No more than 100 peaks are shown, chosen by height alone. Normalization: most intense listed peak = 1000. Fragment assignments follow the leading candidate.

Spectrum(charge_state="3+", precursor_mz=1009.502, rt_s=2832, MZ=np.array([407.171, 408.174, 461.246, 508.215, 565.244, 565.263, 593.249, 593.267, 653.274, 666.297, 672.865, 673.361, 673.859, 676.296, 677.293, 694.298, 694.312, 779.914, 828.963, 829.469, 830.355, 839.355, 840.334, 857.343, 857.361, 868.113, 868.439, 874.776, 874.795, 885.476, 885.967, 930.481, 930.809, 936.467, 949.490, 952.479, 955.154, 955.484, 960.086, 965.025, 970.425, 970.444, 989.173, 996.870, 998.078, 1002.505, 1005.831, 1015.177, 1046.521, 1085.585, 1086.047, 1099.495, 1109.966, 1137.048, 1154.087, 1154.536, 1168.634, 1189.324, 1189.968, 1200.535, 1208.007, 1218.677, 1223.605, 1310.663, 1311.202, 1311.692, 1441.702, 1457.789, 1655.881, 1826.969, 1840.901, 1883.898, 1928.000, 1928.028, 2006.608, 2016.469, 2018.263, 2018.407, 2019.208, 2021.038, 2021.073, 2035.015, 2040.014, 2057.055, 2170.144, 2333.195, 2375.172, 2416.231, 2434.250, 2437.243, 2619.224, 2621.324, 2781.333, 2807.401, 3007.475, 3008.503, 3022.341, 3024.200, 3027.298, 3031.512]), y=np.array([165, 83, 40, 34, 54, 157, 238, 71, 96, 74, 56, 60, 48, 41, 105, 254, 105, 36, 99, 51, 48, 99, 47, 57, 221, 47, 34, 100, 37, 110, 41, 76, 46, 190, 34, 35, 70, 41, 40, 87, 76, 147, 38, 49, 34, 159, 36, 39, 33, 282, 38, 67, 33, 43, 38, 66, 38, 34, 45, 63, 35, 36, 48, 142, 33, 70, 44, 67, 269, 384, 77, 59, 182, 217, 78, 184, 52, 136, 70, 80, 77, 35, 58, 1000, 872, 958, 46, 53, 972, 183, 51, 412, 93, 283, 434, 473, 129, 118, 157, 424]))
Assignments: y12^2 = 672.87 | y13 = 1457.79 | y14^2 = 779.91 | y15 = 1655.88 | y16^2 = 885.48 | y17 = 1826.97 | y18 = 1928.00 | y19 = 2057.06 | y20 = 2170.14 | y20^2 = 1085.59 | y21 = 2333.20 | y22 = 2434.25 | y23^2 = 1310.66 | b3 = 407.17 | b4 = 593.25 | b5 = 694.30 | b6 = 857.36 | b7 = 970.44 | b8 = 1099.50 | b9 = 1200.54 | b17 = 2035.02 | b24 = 2781.33 | y19-NH3 = 2040.01 | y22-H2O = 2416.23 | b5-H2O = 676.30 | b6-H2O = 839.36 | b3 13C = 408.17 | y12^2 13C = 673.36 | y12^2 13C2 = 673.86
Candidate peptides:
1) YGWWTYIETGNPTIRPVASSEKDEVK (secure, 99%)
Formula: C138H204N34O43 | Order taken from the database: Y1-W3, R15-V17, A18-E24, V25-K26

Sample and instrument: Biological source: Chryseobacterium nematophagum. Sample conditions: material: culture supernatant (secreted proteins); time: overnight culture; extract: TCA precipitation. Peptides were produced with trypsin as the protease. The mass spectrometer used for acquisition was timsTOF HT.